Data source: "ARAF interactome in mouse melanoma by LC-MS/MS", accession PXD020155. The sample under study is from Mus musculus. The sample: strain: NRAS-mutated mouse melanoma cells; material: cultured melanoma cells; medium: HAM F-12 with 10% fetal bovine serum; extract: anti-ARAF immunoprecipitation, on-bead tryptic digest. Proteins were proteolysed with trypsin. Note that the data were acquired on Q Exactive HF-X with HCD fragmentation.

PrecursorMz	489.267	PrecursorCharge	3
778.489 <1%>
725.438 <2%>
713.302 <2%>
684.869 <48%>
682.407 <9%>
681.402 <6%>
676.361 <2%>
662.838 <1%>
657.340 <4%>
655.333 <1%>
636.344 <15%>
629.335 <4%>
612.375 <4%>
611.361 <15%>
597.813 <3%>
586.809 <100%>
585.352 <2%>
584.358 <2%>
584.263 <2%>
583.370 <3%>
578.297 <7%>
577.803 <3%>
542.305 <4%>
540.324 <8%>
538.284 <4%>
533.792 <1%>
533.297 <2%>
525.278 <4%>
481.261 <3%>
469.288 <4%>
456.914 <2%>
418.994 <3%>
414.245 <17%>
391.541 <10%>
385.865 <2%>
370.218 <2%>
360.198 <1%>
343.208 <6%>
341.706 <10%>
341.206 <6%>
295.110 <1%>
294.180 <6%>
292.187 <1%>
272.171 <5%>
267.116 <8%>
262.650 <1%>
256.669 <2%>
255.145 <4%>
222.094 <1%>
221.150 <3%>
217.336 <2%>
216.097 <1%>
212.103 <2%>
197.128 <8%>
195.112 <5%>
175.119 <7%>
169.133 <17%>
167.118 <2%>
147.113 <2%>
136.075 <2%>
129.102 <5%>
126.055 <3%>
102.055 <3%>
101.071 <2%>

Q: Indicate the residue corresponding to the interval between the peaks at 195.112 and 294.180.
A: The spacing of 99.068 matches valine (V), whose residue mass is 99.068.

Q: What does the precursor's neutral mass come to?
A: 1464.779 Da, obtained as 3 × (m/z − 1.00728).

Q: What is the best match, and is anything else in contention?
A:
1. PPVPNSTVSARGQR (very strong)

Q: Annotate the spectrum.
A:
101.071  Imm-Q
167.118  a(2)
169.133  internal PV-CO
175.119  y(1)
195.112  b(2)
197.128  internal PV
212.103  internal PN
294.180  b(3)
360.198  y(3)
391.541  y(11)³⁺
414.245  internal VSAR
456.914  y(13)³⁺
481.261  y(9)²⁺
538.284  y(10)²⁺
577.803  y(11)-H2O²⁺
578.297  y(11)-NH3²⁺
586.809  y(11)²⁺
636.344  y(12)²⁺
657.340  y(6)-NH3
676.361  y(13)-NH3²⁺
684.869  y(13)²⁺